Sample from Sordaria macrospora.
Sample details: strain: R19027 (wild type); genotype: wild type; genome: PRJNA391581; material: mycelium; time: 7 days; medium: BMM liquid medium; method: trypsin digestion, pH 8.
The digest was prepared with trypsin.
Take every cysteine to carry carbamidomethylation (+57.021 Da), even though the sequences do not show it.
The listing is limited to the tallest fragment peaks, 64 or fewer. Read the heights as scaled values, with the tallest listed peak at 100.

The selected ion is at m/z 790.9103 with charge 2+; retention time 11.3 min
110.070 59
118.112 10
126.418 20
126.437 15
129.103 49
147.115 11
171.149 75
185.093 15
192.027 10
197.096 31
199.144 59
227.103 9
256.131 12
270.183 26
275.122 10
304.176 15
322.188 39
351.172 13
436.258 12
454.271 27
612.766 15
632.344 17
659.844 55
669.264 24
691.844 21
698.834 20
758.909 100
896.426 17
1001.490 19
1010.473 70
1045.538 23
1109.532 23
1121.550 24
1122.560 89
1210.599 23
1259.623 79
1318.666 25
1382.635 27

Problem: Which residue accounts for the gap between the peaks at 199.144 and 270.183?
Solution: Gap of 71.039 observed, consistent with residue mass 71.037 for alanine (A).

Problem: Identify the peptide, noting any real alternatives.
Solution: VVATTVNKVCASGM[+15.9949]K, probability 99%

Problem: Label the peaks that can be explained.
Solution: y1-H2O at 129.103, y1 at 147.115, a2 at 171.149, b2 at 199.144, b3 at 270.183, y3 at 351.172, b5-H2O at 454.271, y13-CH4SO++ at 659.844, y6 at 669.264, y13++ at 691.844, precursor-CH4SO++ at 758.909, y8 at 896.426, y9 at 1010.473, y10 at 1109.532, y11 at 1210.599

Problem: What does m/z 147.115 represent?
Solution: The signal at m/z 147.115 corresponds to y1, namely the last residue (K), charge 1+.

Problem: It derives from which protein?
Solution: acetyl-CoA C-acetyltransferase (SMACR_05789, A0A8S8ZIR3), residues 84 to 98.

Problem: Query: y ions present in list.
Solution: y1, y3, y6, y8, y9, y10, y11 and y13.

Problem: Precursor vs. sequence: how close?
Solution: A theoretical m/z of 790.9104 puts the error at -0.1 ppm.